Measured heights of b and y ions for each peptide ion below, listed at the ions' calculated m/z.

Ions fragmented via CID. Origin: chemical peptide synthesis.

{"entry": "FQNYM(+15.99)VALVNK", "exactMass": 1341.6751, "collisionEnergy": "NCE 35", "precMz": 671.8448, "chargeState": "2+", "mz_array": [261.156,276.134,322.211,360.224,390.177,473.308,477.260,534.281,544.345,553.241,598.311,643.414,700.276,790.449,799.344,870.381,953.512,983.466,1067.555,1082.534,1195.614,1196.577], "intensity_array": [23,28,1,25,8,29,1,3,27,8,9,17,6,28,10,14,26,20,100,26,1,5], "label": ["y2","b2","y6^2+","y3","b3","y4","y8^2+","y9^2+","y5","b4","y10^2+","y6","b5","y7","b6","b7","y8","b8","y9","b9","y10","b10"]}

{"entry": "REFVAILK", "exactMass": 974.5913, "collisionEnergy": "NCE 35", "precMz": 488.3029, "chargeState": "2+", "mz_array": [147.113,222.663,260.197,266.648,272.197,286.151,302.166,358.708,373.281,410.252,415.250,433.219,444.318,532.288,543.386,603.325,690.455,716.409,819.497,829.493], "intensity_array": [9,1,21,1,1,1,1,2,4,1,1,1,4,5,1,37,2,100,3,76], "label": ["y1","y4^2+","y2","b4^2+","y5^2+","b2","b5^2+","b6^2+","y3","y7^2+","b7^2+","b3","y4","b4","y5","b5","y6","b6","y7","b7"]}

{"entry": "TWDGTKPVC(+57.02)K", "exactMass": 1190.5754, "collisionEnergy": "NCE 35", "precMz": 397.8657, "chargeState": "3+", "mz_array": [147.113,154.075,252.136,288.134,307.143,316.183,345.166,366.707,395.218,403.161,406.212,452.731,460.183,503.265,523.242,545.771,561.230,631.360,689.325,732.407,789.429,885.446], "intensity_array": [2,1,8,17,2,2,9,2,1,1,1,100,2,11,1,31,1,1,3,1,1,1], "label": ["y1","y2^2+","y4^2+","b2","y2","y5^2+","b6^2+","y6^2+","y7^2+","b3","y3","y8^2+","b4","y4","b9^2+","y9^2+","b5","y5","b6","y6","y7","b8"]}

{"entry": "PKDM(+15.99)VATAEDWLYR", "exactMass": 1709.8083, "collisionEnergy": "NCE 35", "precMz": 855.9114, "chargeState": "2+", "mz_array": [338.182,341.182,380.189,451.266,480.229,488.217,527.254,587.286,612.306,637.346,658.323,687.324,743.338,752.373,759.371,768.856,807.385,830.408,881.415,952.452,959.450,1053.500,1074.477,1124.537,1223.605,1260.557,1370.641,1373.641,1485.668,1536.704,1613.763], "intensity_array": [6,9,1,9,2,3,2,25,28,92,23,2,9,29,19,4,28,16,28,44,12,63,50,100,24,5,19,9,39,8,1], "label": ["y2","b3","b7^2+","y3","b9^2+","b4","y8^2+","b5","y10^2+","y4","b6","b12^2+","y12^2+","y5","b7","b13^2+","y13^2+","b8","y6","y7","b9","y8","b10","y9","y10","b11","y11","b12","y12","b13","y13"]}

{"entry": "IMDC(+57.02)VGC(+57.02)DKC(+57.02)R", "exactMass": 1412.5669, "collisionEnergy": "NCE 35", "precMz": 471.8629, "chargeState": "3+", "mz_array": [175.119,232.126,245.132,289.639,335.150,360.159,369.655,398.165,447.700,463.245,520.189,527.715,578.271,585.228,619.258,620.235,650.749,676.279,738.302,795.324,836.310,894.392,951.337], "intensity_array": [3,1,9,1,1,2,1,5,4,16,1,11,1,100,1,1,35,1,1,1,1,1,1], "label": ["y1","y3^2+","b2","y4^2+","y2","b3","y5^2+","y6^2+","y7^2+","y3","b4","y8^2+","y4","y9^2+","b5","b10^2+","y10^2+","b6","y5","y6","b7","y7","b8"]}

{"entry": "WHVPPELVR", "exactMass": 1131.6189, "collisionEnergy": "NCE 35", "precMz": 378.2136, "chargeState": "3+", "mz_array": [137.597,175.119,194.139,212.111,260.637,274.187,307.187,309.163,324.146,355.713,387.271,405.248,423.214,430.227,473.777,479.761,516.314,520.267,613.367,617.319,746.362,859.446], "intensity_array": [1,7,13,1,9,46,10,45,25,13,100,2,27,50,2,4,28,25,7,1,13,1], "label": ["y2^2+","y1","y3^2+","b3^2+","b4^2+","y2","y5^2+","b5^2+","b2","y6^2+","y3","y7^2+","b3","b7^2+","y8^2+","b8^2+","y4","b4","y5","b5","b6","b7"]}

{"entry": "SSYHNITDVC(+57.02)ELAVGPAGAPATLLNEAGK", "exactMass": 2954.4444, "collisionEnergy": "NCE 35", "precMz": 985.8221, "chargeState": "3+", "mz_array": [275.171,316.174,338.135,351.664,404.214,423.240,475.194,518.257,571.314,589.237,589.251,606.833,631.341,653.772,655.359,683.870,702.321,710.314,733.404,744.425,745.833,768.923,795.367,803.368,823.878,845.473,872.404,907.923,916.510,918.395,936.433,971.952,1013.563,1017.464,1019.536,1020.478,1055.997,1077.049,1084.600,1106.521,1127.573,1141.621,1163.063,1177.494,1212.658,1219.605,1276.626,1306.537,1309.666,1309.711,1341.147,1366.733,1376.666,1419.621,1434.714,1465.801,1490.658,1536.838,1589.726,1646.748,1649.922,1814.838,1942.896], "intensity_array": [1,1,1,1,1,1,1,4,1,4,4,1,8,3,49,48,7,8,15,6,34,7,24,4,31,8,7,11,6,27,13,65,100,7,4,4,8,2,15,4,2,25,5,3,4,7,3,3,45,45,7,49,10,3,1,5,6,2,18,18,2,1,1], "label": ["y3","y6^2+","b3","b6^2+","y4","y8^2+","b4","y5","y12^2+","b5","b10^2+","y13^2+","y6","b11^2+","y14^2+","y15^2+","b6","b12^2+","y16^2+","y7","b13^2+","y17^2+","b14^2+","b7","b15^2+","y8","b16^2+","b17^2+","y9","b8","b18^2+","b19^2+","y10","b9","y21^2+","b20^2+","b21^2+","y22^2+","y11","b22^2+","y23^2+","y12","b23^2+","b10","y13","b24^2+","b25^2+","b11","y26^2+","y14","b26^2+","y15","b27^2+","b12","y28^2+","y16","b13","y17","b14","b15","y18","b17","b19"]}

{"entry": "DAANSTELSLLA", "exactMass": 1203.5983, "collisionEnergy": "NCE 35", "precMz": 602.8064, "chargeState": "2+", "mz_array": [187.071,203.139,258.108,316.223,372.151,403.255,459.183,516.339,560.231,645.382,689.274,746.429,802.358,833.461,889.390,947.504,1002.474,1018.542,1089.579,1115.558], "intensity_array": [7,41,9,19,14,39,23,54,18,17,85,25,61,8,36,10,100,4,2,5], "label": ["b2","y2","b3","y3","b4","y4","b5","y5","b6","y6","b7","y7","b8","y8","b9","y9","b10","y10","y11","b11"]}

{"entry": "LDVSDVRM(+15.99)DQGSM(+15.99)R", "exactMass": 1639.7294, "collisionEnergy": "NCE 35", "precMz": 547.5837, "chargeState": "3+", "mz_array": [175.119,205.097,229.118,233.608,297.637,322.154,328.187,355.150,393.211,409.186,415.219,428.668,466.208,506.719,524.242,530.246,556.253,588.272,594.266,616.782,629.314,657.282,660.298,706.816,709.293,733.816,764.330,785.415,856.329,932.451,1012.430,1047.478], "intensity_array": [1,1,15,1,1,1,7,1,1,1,3,1,9,15,6,6,19,6,4,1,2,69,1,100,2,1,21,1,1,1,1,1], "label": ["y1","y3^2+","b2","y4^2+","y5^2+","y2","b3","y6^2+","b7^2+","y3","b4","y7^2+","y4","y8^2+","b9^2+","b5","y9^2+","b10^2+","y5","b11^2+","b6","y11^2+","b12^2+","y12^2+","y6","b13^2+","y13^2+","b7","y7","b8","y8","b9"]}

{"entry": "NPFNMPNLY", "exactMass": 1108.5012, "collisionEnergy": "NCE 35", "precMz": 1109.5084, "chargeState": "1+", "mz_array": [359.171,409.208,473.214,506.261,604.255,637.301,701.308,751.344,815.350,898.413,928.435,995.466], "intensity_array": [14,1,25,70,100,36,6,21,10,16,100,81], "label": ["b3","y3","b4","y4","b5","y5","b6","y6","b7","y7","b8","y8"]}

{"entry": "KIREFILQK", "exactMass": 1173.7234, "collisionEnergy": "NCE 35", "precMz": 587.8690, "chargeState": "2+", "mz_array": [242.186,251.173,264.169,275.171,337.703,388.255,389.229,394.245,398.287,450.787,467.279,501.340,514.816,523.821,527.330,648.408,674.398,777.451,787.482,900.567,933.552,1028.625,1046.636], "intensity_array": [8,1,1,11,1,23,3,9,9,25,4,29,52,63,11,8,14,8,61,100,7,67,16], "label": ["b2","y4^2+","b4^2+","y2","b5^2+","y3","y6^2+","b6^2+","b3","b7^2+","y7^2+","y4","b8^2+","y8^2+","b4","y5","b5","y6","b6","b7","y7","b8","y8"]}

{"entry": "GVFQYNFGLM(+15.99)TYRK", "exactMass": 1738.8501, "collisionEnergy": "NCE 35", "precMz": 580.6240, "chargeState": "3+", "mz_array": [284.166,304.166,357.684,414.226,432.224,442.737,466.277,567.325,573.292,595.287,654.824,714.360,718.853,792.387,797.380,856.399,884.466,913.420,1031.534,1274.587,1437.651], "intensity_array": [1,4,1,1,2,1,1,1,9,1,39,1,30,100,1,1,1,1,1,1,1], "label": ["y4^2+","b3","y5^2+","y6^2+","b4","y7^2+","y3","y4","y9^2+","b5","y10^2+","y5","y11^2+","y12^2+","b13^2+","b7","y7","b8","y8","b11","b12"]}